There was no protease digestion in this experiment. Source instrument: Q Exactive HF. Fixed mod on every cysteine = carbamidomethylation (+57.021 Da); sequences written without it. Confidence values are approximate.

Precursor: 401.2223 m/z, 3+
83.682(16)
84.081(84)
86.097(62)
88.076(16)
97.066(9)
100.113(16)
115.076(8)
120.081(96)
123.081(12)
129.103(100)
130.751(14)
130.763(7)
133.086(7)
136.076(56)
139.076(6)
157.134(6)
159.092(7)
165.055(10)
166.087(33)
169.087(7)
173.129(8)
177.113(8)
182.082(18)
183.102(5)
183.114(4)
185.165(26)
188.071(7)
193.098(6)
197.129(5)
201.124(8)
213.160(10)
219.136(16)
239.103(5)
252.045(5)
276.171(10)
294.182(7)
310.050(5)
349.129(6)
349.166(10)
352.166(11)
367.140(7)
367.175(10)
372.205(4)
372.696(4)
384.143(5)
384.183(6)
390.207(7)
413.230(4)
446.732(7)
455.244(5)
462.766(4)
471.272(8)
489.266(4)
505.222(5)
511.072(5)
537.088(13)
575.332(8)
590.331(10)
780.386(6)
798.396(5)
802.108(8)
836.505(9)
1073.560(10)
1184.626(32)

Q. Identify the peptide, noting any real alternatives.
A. KKFHGYFKF (99%)

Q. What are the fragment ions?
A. imm(K-NH3) 84.081, imm(F) 120.081, b2++ 129.103, imm(Y) 136.076, y1 166.087, y2-H2O 276.171, y2 294.182, b6-H2O++ 372.205, b6-NH3++ 372.696, int(KFH) 413.230, int(FHGY) 505.222, y6 798.396, y8 1073.560

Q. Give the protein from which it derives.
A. Oxidized purine nucleoside triphosphate hydrolase (NUDT1, P36639), residues 131 to 139.

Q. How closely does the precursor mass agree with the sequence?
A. The mass error is +0.6 ppm, as the calculated m/z is 401.2221.

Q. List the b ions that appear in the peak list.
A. b2.